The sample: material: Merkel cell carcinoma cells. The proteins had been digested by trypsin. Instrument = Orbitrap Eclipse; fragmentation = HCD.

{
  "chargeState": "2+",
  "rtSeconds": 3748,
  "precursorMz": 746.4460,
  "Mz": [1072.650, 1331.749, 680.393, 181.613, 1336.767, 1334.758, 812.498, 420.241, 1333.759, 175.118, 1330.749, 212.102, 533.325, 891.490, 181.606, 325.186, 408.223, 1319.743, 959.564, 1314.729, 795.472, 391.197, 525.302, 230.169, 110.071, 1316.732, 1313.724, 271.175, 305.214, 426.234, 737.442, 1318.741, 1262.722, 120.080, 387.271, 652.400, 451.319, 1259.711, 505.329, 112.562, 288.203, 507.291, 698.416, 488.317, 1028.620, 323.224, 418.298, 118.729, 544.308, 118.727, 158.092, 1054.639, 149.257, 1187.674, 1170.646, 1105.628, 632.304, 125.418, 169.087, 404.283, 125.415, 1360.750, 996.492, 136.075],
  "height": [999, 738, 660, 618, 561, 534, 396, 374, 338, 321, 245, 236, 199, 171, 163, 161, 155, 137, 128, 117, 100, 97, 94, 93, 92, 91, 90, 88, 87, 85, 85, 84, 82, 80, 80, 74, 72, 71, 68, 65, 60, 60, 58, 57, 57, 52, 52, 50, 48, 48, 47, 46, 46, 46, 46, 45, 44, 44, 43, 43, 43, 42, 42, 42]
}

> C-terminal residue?
Arginine (R)

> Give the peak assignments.
imm(F) 120.080; y1-NH3+ 158.092; y1+ 175.118; internal PN 212.102; y2-NH3+ 271.175; y2+ 288.203; whole tag 305.214; internal PNL 325.186; y3+ 387.271; b1+ 420.241; internal PNLT 426.234; y4+ 488.317; a2+ 505.329; internal PNLTV 525.302; b2+ 533.325; a3+ 652.400; b3+ 680.393; y6-NH3+ 698.416; precursor-H2O++ 737.442; y7-NH3+ 795.472; y7+ 812.498; b5+ 891.490; y8+ 959.564; y9-H2O+ 1054.639; y9+ 1072.650; b7+ 1105.628

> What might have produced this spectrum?
[TMTpro]-DLFPNLTVIR [almost certain, 99%]